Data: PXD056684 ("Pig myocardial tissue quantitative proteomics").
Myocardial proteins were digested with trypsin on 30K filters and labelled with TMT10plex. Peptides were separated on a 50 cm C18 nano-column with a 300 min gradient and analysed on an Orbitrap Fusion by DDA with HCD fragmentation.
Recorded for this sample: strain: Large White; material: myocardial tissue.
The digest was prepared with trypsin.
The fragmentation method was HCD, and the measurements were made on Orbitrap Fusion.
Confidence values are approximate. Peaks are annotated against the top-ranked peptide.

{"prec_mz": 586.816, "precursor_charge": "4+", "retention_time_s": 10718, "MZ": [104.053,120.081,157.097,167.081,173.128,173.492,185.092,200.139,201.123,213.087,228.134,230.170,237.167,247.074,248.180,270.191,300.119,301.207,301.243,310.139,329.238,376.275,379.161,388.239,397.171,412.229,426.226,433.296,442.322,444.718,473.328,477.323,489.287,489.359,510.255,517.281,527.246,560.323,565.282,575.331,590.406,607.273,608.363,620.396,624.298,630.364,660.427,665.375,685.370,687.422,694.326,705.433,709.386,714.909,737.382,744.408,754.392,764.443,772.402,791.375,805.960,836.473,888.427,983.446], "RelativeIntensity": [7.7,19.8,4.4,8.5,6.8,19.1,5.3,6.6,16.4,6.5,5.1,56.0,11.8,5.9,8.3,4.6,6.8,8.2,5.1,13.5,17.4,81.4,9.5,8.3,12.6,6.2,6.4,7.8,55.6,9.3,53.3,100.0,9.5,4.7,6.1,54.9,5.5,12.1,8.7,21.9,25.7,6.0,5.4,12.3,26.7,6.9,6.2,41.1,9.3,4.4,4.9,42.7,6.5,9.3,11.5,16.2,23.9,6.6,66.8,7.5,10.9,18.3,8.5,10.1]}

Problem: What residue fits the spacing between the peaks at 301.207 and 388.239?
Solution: The match is serine (S): gap 87.032, residue mass 87.032.

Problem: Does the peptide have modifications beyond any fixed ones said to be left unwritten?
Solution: Yes. Mods: a TMT 6/10/11-plex tag on the N-terminus and a TMT 6/10/11-plex tag on K18.

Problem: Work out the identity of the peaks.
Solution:
376.28,y1 +K[+229.1629]
477.32,y2 +T
590.41,y3 +I
705.43,y4 +D
836.47,y5 +M
301.21,b1 +[+229.1629]-A
388.24,b2 +S
517.28,b3 +E
685.37,b5 +AP
772.40,b6 +S
687.42,y4-H2O
754.39,b6-H2O
489.29,a3
744.41,a6
157.10,int(PS-CO)
167.08,int(PS-H2O)
173.13,int(SL-CO)
185.09,int(PS)
200.14,int(LN-CO)
201.12,int(SL)
213.09,int(PD)
228.13,int(LN)
247.07,int(MD)
300.12,int(PDS)
310.14,int(PPD)
397.17,int(SPPD)
510.26,int(PPDSL)
527.25,int(PDSLN)
624.30,int(PPDSLN)
104.05,imm. M
230.17,cleaved tag

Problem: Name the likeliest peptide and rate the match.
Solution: [+229.1629]-ASEAPSPPDSLNIMDITK[+229.1629] - almost certain, 99%

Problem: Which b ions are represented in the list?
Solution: b1, b2, b3, b5 and b6.

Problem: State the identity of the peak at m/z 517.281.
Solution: m/z 517.281 is b3: the first 3 residues (ASE), charge 1+.

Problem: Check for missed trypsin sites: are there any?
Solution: It has none.